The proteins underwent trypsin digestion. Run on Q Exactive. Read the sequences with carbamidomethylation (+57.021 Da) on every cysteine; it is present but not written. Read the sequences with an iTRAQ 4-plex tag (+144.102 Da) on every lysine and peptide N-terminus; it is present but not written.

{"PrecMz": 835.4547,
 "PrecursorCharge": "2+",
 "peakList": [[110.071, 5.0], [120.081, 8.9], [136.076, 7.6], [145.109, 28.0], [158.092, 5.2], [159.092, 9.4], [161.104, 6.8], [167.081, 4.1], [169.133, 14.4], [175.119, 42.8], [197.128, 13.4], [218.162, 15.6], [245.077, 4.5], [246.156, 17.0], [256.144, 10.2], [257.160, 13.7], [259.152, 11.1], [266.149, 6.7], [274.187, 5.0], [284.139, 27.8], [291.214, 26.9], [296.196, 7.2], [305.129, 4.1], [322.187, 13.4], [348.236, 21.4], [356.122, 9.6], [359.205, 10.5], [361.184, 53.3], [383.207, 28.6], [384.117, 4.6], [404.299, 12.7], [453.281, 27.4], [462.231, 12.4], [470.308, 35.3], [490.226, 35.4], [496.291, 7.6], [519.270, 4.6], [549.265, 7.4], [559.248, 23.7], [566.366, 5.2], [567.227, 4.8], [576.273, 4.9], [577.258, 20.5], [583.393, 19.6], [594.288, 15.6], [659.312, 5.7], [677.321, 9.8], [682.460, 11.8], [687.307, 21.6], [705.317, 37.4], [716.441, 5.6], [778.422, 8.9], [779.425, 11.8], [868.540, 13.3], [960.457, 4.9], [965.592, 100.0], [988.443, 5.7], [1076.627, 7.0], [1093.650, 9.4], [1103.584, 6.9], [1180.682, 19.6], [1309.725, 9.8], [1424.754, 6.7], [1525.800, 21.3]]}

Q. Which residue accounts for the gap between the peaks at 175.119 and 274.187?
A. gap=99.068; residue=valine (V); residue mass=99.068

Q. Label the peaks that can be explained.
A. 175.119 y1, 274.187 y2, 470.308 y4, 583.393 y5, 682.460 y6, 868.540 y7, 965.592 y8, 1093.650 y9, 1180.682 y10, 1309.725 y11, 1424.754 y12, 246.156 b1, 361.184 b2, 490.226 b3, 577.258 b4, 705.317 b5, 988.443 b7, 158.092 y1-NH3, 257.160 y2-NH3, 453.281 y4-NH3, 566.366 y5-NH3, 1076.627 y9-NH3, 559.248 b4-H2O, 687.307 b5-H2O, 218.162 a1, 462.231 a3, 549.265 a4, 677.321 a5, 960.457 a7, 169.133 internal PV-CO, 197.128 internal PV, 245.077 internal DE, 256.144 internal PW-CO, 284.139 internal PW, 296.196 internal PVV, 383.207 internal PWV, 496.291 internal PWVL, 159.092 imm(W), 145.109 tag ion

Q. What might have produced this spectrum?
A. TDESQPWVLPVVR, probability 99%

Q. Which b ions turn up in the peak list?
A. b1, b2, b3, b4, b5 and b7.